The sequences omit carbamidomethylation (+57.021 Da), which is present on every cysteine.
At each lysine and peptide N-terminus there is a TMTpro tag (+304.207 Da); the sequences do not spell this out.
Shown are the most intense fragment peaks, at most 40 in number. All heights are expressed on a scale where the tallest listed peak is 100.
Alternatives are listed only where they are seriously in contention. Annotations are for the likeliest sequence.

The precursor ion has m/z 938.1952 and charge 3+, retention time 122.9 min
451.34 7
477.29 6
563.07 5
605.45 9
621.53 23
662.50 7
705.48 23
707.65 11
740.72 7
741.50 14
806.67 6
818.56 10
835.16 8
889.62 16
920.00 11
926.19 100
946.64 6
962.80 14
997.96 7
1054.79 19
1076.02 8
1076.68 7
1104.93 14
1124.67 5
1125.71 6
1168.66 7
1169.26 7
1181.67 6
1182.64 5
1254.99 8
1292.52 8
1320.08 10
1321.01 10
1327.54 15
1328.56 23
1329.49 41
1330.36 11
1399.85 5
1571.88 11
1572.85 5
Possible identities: no reliable match

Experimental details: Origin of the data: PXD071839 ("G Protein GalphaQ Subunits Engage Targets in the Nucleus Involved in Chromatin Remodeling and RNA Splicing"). Source organism: Homo sapiens. Sample conditions: strain: HEK293A; material: cells; extract: streptavidin pulldown of biotinylated proteins; multiplexed conditions: Galphaq(Q209L)-TurboID, Galphaq(wild type)-TurboID, TurboID-CaaX control. Protease for the digest: trypsin. Instrument: Orbitrap Fusion; fragmentation: CID. Fragments were measured at unit resolution, so match them within 0.5 m/z.